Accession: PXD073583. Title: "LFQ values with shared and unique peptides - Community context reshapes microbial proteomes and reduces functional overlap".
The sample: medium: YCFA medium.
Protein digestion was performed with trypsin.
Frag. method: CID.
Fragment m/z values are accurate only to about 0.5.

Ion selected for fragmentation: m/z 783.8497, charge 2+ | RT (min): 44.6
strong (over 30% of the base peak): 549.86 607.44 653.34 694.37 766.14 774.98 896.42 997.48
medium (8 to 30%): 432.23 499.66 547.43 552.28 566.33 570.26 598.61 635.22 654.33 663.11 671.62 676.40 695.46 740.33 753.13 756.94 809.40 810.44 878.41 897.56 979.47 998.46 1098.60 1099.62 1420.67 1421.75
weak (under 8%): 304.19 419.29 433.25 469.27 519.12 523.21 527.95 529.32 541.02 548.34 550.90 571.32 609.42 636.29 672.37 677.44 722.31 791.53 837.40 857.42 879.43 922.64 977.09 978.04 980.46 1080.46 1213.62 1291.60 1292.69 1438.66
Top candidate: [Gln->pyro-Glu]-QIEDTTSDFDREK, probability 99%
Monoisotopic mass: 1565.6845 Da | Mass error: +0.2 ppm | Matched intensity: 74% | Bonds covered: 10 of 12 | Protein match: Chaperonin GroEL (groEL, A0A1M5YVS5) | Neutral mass: 1565.685 Da | Order not shown by the fragments: Q1-E3
Assigned peaks: 432.23 (y3), 433.25 (y3 M+1), 469.27 (b4), 529.32 (y4-H2O), 547.43 (y4), 548.34 (y4 M+1), 549.86 (y9²⁺), 552.28 (b5-H2O), 570.26 (b5), 571.32 (b5 M+1), 607.44 (y10²⁺), 653.34 (b6-H2O), 676.40 (y5-H2O), 694.37 (y5), 695.46 (y5 M+1), 740.33 (b7-H2O), 774.98 (prec-H2O²⁺), 791.53 (y6-H2O), 809.40 (y6), 810.44 (y6 M+1), 878.41 (y7-H2O), 896.42 (y7), 897.56 (y7 M+1), 979.47 (y8-H2O), 997.48 (y8), 998.46 (y8 M+1), 1080.46 (y9-H2O), 1098.60 (y9), 1099.62 (y9 M+1), 1213.62 (y10), 1291.60 (b11), 1420.67 (b12), 1421.75 (b12 M+1), 1438.66 (y12-NH3)